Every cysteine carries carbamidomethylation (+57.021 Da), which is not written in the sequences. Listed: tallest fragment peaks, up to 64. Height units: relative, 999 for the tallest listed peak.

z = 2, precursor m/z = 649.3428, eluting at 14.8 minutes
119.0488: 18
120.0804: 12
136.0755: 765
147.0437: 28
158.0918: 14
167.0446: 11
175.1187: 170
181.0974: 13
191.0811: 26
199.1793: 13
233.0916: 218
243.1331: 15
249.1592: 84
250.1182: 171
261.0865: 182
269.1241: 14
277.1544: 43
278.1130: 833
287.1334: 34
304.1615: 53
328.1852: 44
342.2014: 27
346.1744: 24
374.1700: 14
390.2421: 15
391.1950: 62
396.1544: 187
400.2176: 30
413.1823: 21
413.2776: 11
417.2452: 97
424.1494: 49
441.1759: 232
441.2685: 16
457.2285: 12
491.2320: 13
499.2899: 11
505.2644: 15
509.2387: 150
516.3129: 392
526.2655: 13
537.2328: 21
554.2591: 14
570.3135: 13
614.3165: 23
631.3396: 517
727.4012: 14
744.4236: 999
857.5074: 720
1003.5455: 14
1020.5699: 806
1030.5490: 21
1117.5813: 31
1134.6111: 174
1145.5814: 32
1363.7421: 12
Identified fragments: 175.1187 y1; 304.1615 y2; 417.2452 y3; 516.3129 y4; 631.3396 y5; 744.4236 y6; 857.5074 y7; 1020.5699 y8; 1134.6111 y9; 278.1130 b2; 441.1759 b3; 554.2591 b4; 158.0918 y1-NH3; 287.1334 y2-NH3; 400.2176 y3-NH3; 499.2899 y4-NH3; 614.3165 y5-NH3; 727.4012 y6-NH3; 1003.5455 y8-NH3; 1117.5813 y9-NH3; 261.0865 b2-NH3; 424.1494 b3-NH3; 537.2328 b4-NH3; 250.1182 a2; 413.1823 a3; 526.2655 a4; 243.1331 internal LE; 249.1592 internal YL-CO; 277.1544 internal YL; 328.1852 internal LDV; 342.2014 internal LLD; 391.1950 internal NYL; 441.2685 internal LLDV; 457.2285 internal DVLE; 505.2644 internal YLLD; 136.0755 immonium Y
Peptide matches:
  YNYLLDVLER [0.99]
Elemental formula: C60H92N14O18
Explained intensity: 89%
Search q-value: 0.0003
Stretches of unproven order: none

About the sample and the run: Proteolytic enzyme: trypsin. MS/MS acquired on Orbitrap Fusion Lumos.